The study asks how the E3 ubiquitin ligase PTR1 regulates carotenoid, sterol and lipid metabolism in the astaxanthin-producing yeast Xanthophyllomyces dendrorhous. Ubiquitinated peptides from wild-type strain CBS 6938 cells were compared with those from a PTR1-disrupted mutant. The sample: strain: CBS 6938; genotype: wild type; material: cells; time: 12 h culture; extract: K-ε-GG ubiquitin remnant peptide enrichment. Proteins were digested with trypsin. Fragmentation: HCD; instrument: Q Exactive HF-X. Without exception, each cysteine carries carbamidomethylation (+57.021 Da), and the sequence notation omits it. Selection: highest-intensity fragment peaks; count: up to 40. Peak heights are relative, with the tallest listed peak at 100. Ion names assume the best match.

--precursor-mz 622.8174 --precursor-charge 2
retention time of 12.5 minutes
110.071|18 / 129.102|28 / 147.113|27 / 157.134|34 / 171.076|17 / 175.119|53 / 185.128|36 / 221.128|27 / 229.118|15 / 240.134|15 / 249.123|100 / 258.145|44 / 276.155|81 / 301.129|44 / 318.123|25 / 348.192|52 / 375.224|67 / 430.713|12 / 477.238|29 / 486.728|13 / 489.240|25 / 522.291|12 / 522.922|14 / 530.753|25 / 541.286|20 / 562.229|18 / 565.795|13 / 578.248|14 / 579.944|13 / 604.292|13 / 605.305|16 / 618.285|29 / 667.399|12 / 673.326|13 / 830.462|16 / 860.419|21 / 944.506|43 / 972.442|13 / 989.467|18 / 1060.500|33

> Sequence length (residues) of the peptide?
10 amino acid residues.

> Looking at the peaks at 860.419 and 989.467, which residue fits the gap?
The match is glutamate (E): gap 129.048, residue mass 129.043.

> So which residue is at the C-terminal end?
Arginine (R)

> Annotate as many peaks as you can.
a2 = 157.134, y1 = 175.119, b2 = 185.128, y5-NH3^2+ = 301.129, y6^2+ = 430.713, y4 = 489.240, y8^2+ = 530.753, y5 = 618.285, y6 = 860.419, y7-NH3 = 972.442, y7 = 989.467, y8 = 1060.500

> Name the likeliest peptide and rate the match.
ALAEK[GG]EAQDR (secure, 99%)

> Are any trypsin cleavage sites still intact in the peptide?
No missed cleavages.

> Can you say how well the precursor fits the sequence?
Against the calculated m/z of 622.8151, the error is +3.7 ppm.

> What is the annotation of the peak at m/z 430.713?
Identity of m/z 430.713: y6^2+ - the last 6 residues (KEAQDR), charge 2+.

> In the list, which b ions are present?
b2.